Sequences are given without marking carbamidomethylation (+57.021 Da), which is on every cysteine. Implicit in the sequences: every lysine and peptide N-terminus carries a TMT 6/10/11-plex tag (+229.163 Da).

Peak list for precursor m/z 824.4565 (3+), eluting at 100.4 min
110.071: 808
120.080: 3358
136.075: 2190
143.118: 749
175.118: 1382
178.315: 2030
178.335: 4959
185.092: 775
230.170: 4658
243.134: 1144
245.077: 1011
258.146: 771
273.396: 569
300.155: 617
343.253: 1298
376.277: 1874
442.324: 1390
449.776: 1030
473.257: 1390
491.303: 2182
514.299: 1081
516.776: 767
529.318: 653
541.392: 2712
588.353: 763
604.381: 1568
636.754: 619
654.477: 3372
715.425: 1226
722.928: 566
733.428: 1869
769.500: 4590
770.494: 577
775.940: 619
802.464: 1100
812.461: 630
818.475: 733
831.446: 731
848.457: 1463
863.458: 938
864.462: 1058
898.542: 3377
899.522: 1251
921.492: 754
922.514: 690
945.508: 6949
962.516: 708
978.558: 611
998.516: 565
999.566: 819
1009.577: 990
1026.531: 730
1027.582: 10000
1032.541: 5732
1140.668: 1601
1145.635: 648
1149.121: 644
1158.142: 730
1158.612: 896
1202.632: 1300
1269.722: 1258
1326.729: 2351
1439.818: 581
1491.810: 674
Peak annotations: y(2) +KD at 491.303, y(3) +L at 604.381, y(4) +E at 733.428, y(5) +D at 848.457, y(6) +P at 945.508, y(6)^2 at 473.257, y(7) +S at 1032.541, y(7)^2 at 516.776, y(8) +I at 1145.635, y(9) +G at 1202.632, b(1) +L at 343.253, b(2) +V at 442.324, b(3) +V at 541.392, b(4) +L at 654.477, b(5) +D at 769.500, b(6) +E at 898.542, b(7) +E at 1027.582, b(8) +L at 1140.668, b(9) +E at 1269.722, b(10) +G at 1326.729, b(11) +I at 1439.818, y(4)-H2O at 715.425, b(7)-H2O at 1009.577, internal SP at 185.092, internal EL at 243.134, internal DE at 245.077, internal GIS at 258.146, internal LEG at 300.155, tag ion at 230.170
Candidate: LVVLDEELEGISPDELKD
Posterior probability: 99%
Mods: only the fixed ones
Precursor error: +0.7 ppm
Intensity explained: 64%
Backbone bonds with an ion: 16 of 17
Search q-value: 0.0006
Specificity: one end was not made by the enzyme

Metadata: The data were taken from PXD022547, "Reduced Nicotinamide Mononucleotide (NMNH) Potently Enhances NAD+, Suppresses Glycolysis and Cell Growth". The sample was obtained from Homo sapiens. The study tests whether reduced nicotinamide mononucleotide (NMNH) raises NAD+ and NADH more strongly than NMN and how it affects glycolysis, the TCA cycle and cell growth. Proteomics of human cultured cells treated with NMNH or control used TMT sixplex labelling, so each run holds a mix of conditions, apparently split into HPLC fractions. Digestion was done with trypsin. Which instrument and fragmentation? Orbitrap Fusion Lumos and HCD.